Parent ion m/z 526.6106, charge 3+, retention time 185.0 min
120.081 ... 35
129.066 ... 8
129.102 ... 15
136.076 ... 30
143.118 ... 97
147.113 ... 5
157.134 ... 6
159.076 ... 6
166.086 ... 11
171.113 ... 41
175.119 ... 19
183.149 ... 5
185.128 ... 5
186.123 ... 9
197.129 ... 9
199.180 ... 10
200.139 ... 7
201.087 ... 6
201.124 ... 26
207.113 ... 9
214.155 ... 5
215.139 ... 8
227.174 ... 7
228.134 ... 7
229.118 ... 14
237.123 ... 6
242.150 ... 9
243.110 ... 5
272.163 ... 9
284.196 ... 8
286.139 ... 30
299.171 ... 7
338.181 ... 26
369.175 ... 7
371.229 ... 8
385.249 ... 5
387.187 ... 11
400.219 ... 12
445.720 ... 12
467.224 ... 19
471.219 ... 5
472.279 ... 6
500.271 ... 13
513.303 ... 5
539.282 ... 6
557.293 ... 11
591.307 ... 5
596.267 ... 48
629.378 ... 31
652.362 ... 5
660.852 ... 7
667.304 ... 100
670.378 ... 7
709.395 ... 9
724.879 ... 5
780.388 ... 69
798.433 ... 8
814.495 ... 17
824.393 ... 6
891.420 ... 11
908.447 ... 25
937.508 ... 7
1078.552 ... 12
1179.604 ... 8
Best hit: GLDLTGLQIAEEYR
Conf.: about even
Other candidates: GLDITGLQIAEEYR, about even
Precursor neutral mass: 1576.810 Da
Assignments (top candidate): 136.076 (imm(Y)) | 143.118 (a2) | 157.134 (int IA-CO) | 159.076 (int TG) | 171.113 (b2) | 175.119 (y1) | 185.128 (int IA) | 197.129 (int LT-H2O) | 201.087 (int AE) | 201.124 (int LD-CO) | 214.155 (int LQ-CO) | 215.139 (int LT) | 229.118 (int LD) | 242.150 (int LQ) | 286.139 (b3) | 299.171 (int GLQ) | 338.181 (y2) | 387.187 (int DLTG) | 400.219 (int TGLQ) | 445.720 (y7-H2O++) | 467.224 (y3) | 472.279 (a5) | 500.271 (b5) | 539.282 (b6-H2O) | 557.293 (b6) | 596.267 (y4) | 652.362 (b7-H2O) | 667.304 (y5) | 670.378 (b7) | 780.388 (y6) | 798.433 (b8) | 891.420 (y7-NH3) | 908.447 (y7) | 1078.552 (y9) | 1179.604 (y10)

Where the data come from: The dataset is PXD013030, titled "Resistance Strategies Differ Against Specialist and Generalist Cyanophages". Sample conditions: organism: Synechococcus; treatment: cyanophage infection. Digestion was done with trypsin. These are HCD spectra acquired on Q Exactive.